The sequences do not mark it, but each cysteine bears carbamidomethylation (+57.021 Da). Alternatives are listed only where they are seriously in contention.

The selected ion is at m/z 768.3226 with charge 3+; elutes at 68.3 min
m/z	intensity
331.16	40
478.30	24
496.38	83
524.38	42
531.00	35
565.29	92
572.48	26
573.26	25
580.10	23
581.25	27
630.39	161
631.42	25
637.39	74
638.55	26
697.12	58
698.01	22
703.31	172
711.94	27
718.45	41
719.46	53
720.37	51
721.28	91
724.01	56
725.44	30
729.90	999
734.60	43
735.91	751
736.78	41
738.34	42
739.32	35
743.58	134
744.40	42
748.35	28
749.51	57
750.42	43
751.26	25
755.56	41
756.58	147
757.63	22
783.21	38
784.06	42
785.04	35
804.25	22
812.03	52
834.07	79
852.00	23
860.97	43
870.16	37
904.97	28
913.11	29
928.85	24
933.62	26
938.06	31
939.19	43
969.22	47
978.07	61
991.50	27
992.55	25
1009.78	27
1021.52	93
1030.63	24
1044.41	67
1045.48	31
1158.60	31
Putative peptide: HEGLAET(+79.97)PETS(+79.97)PESLSFSPK
Estimated probability: 0.95
Alternative assignments: none close
Mods: phosphorylation on T7 and phosphorylation on S11; Molecular formula: C93H145N23O41P2; Calculated mass: 2301.9444 Da; Precursor error: +0.7 ppm; Share of listed intensity explained: 38%; Bond coverage: 8 of 19; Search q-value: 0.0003; From protein: Ankyrin-2 (Ank2, Q8C8R3); Neutral mass: 2301.946 Da
Annotation:
331.16	40	y3
478.30	24	y4
496.38	83	y9++
524.38	42	b10-H3PO4++
531.00	35	?
565.29	92	y5
572.48	26	?
573.26	25	?
580.10	23	?
581.25	27	?
630.39	161	y11++
631.42	25	?
637.39	74	b6
638.55	26	b6 isotope
697.12	58	?
698.01	22	?
703.31	172	?
711.94	27	?
718.45	41	?
719.46	53	?
720.37	51	?
721.28	91	b13-H3PO4++
724.01	56	?
725.44	30	?
729.90	999	?
734.60	43	?
735.91	751	parent-H3PO4+++
736.78	41	?
738.34	42	?
739.32	35	?
743.58	134	y13++
744.40	42	?
748.35	28	?
749.51	57	?
750.42	43	?
751.26	25	?
755.56	41	?
756.58	147	?
757.63	22	?
783.21	38	?
784.06	42	?
785.04	35	?
804.25	22	?
812.03	52	?
834.07	79	?
852.00	23	?
860.97	43	?
870.16	37	?
904.97	28	?
913.11	29	?
928.85	24	?
933.62	26	?
938.06	31	b17-H3PO4++
939.19	43	?
969.22	47	?
978.07	61	?
991.50	27	y9
992.55	25	?
1009.78	27	?
1021.52	93	b18-H2O++
1030.63	24	?
1044.41	67	b9
1045.48	31	b9 isotope
1158.60	31	y10

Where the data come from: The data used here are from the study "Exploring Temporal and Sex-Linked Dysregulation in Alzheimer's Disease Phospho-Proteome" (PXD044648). This one is from Mus musculus. Hippocampus lysed in 2% SDS with protease/phosphatase inhibitors, FASP digestion with LysC/trypsin, C18 desalting, TiO2 phosphopeptide enrichment; 300 ng injected, randomized; NanoAcquity UPLC with Orbitrap Elite LC-MS/MS. Recorded for this sample: material: hippocampus; time: 9 months of age; extract: TiO2-enriched phosphopeptides. The sample was digested using trypsin. Acquisition: CID on LTQ Orbitrap Elite. Expect fragment mass errors of up to 0.5 m/z.